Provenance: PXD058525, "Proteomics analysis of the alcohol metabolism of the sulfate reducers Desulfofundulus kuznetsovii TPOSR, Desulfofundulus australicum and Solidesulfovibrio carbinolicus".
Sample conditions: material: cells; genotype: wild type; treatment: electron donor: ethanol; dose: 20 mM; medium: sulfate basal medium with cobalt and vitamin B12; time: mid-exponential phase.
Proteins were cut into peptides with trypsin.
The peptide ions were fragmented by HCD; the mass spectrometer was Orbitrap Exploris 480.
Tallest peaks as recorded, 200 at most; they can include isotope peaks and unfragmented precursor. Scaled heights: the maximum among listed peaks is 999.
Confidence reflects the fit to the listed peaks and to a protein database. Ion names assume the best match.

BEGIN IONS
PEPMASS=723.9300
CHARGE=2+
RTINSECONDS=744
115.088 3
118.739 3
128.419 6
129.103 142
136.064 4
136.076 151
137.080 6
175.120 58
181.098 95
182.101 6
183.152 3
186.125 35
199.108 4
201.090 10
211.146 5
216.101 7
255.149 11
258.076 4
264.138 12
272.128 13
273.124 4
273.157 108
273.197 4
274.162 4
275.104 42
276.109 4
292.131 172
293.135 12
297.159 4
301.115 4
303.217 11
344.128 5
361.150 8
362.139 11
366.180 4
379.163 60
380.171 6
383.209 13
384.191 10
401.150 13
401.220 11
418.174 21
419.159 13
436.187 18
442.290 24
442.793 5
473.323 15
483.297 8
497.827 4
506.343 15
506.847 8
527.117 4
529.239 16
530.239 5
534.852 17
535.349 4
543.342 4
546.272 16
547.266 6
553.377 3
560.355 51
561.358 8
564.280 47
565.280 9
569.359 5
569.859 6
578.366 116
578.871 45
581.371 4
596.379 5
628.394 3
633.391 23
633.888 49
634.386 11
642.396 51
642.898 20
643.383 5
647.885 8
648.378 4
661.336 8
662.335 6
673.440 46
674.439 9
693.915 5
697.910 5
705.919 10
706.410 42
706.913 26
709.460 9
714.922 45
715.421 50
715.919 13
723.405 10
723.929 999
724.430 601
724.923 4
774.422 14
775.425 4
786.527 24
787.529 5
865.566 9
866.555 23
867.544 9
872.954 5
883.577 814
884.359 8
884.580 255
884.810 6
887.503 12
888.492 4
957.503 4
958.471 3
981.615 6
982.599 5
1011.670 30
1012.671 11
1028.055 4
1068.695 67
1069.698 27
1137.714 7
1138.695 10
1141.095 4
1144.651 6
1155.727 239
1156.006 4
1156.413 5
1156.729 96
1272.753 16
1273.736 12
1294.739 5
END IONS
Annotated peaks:
ion	m/z
y1 +R	175.120
y2 +K	303.217
y4 +GL	473.323
y5 +S	560.355
y6 +I	673.440
y7 +I	786.527
y8 +P	883.577
y8^2+	442.290
y9 +K	1011.670
y9^2+	506.343
y10 +G	1068.695
y10^2+	534.852
y11 +S	1155.727
y11^2+	578.366
y12^2+ +Q	642.396
b2 +YQ	292.131
b3 +S	379.163
b4 +G	436.187
b5 +K	564.280
b6 +P	661.336
b7 +I	774.422
b8 +I	887.503
b11 +SGL	1144.651
b12 +K	1272.753
y8-18	865.566
y8-17	866.555
y9-17^2+	497.827
y11-18	1137.714
y11-17	1138.695
y11-18^2+	569.359
y11-17^2+	569.859
y12-18^2+	633.391
y12-17^2+	633.888
b2-17	275.104
b3-18	361.150
b3-17	362.139
b4-18	418.174
b4-17	419.159
b5-18	546.272
b9-17	957.503
a2	264.138
precursor-18^2+	714.922
precursor-17^2+	715.421
precursor^2+	723.929
internal-PI-28	183.152
internal-GK	186.125
internal-PI	211.146
internal-QS	216.101
internal-SGK-18	255.149
internal-SGK	273.157
internal-QSGK	401.220
internal-PIISGL	581.371
Y immonium	136.076
Y immonium iso1	137.080
internal-SGK iso1	274.162
b2-17 iso1	276.109
b2 iso1	293.135
y8^2+ iso1	442.793
y9^2+ iso1	506.847
y10^2+ iso1	535.349
y5 iso1	561.358
b5 iso1	565.280
y11^2+ iso1	578.871
y12-17^2+ iso1	634.386
y12^2+ iso1	642.898
b6 iso1	662.335
y6 iso1	674.439
precursor-17^2+ iso1	715.919
precursor^2+ iso1	724.430
b7 iso1	775.425
y7 iso1	787.529
y8 iso1	884.580
y9 iso1	1012.671
y10 iso1	1069.698
y11 iso1	1156.729
Sequence: YQSGKPIISGLKR
Confidence: very high
Close rivals: -
PTMs: none; Molecular formula: C65H111N19O18; Precursor mass error: +6.9 ppm; Bond coverage: 11 of 12; Residues whose order the peaks leave open: G10-L11